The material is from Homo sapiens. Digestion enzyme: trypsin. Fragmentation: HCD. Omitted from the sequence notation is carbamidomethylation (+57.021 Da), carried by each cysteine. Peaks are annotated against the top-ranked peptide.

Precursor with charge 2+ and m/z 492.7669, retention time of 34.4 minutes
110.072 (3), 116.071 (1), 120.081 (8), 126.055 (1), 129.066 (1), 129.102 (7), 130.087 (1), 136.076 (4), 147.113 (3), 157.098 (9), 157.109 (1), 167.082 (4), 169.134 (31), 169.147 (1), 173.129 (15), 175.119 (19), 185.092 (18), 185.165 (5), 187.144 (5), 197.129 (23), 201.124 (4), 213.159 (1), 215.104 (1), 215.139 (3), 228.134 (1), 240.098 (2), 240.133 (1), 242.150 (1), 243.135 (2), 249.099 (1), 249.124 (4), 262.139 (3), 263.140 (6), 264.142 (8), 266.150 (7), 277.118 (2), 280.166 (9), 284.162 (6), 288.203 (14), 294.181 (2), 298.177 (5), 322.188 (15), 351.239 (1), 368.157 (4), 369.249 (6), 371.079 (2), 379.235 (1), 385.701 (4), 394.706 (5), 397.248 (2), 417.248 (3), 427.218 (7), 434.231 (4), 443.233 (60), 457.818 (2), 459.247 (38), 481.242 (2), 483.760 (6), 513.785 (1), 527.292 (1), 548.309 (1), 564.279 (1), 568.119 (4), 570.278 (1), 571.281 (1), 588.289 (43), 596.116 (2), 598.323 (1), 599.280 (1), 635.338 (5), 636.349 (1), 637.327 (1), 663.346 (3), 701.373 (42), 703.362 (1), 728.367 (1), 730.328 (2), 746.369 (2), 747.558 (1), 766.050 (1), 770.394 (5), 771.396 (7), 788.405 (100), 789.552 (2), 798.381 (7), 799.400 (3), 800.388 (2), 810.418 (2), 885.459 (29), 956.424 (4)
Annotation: {"y1 +R": 175.119, "y2 +F": 322.188, "y3 +H": 459.247, "y4 +Q(+0.98)": 588.289, "y5 +L": 701.373, "y6 +S": 788.405, "y6++": 394.706, "y7 +P": 885.459, "y7++": 443.233, "b2 +VP": 197.129, "b3 +S": 284.162, "b4 +L": 397.248, "b6 +Q(+0.98)H": 663.346, "b7 +F": 810.418, "y1-H2O": 157.109, "y4-H2O": 570.278, "y6-H2O": 770.394, "y6-H2O++": 385.701, "y7-H2O++": 434.231, "b3-H2O": 266.150, "b4-H2O": 379.235, "a2": 169.134, "a4": 369.249, "precursor-H2O++": 483.760, "internal-PS-CO": 157.098, "internal-PS-H2O": 167.082, "internal-SL-CO": 173.129, "internal-PS": 185.092, "internal-SL": 201.124, "internal-LQ(+0.98)-CO": 215.139, "internal-LQ(+0.98)": 243.135, "internal-PSL-H2O": 280.166, "internal-PSL": 298.177, "internal-PSLQ(+0.98)": 427.218, "internal-PSLQ(+0.98)H": 564.279, "immonium H": 110.072, "immonium F": 120.081}
Peptide: VPSLQ(+0.98)HFR
Match confidence: 0.99
Other contenders: none found
Mods: deamidation on Q5 | Monoisotopic mass: 983.5189 Da | Backbone bonds with an ion: 7 of 7 | Species: Homo sapiens | Stretches of unproven order: none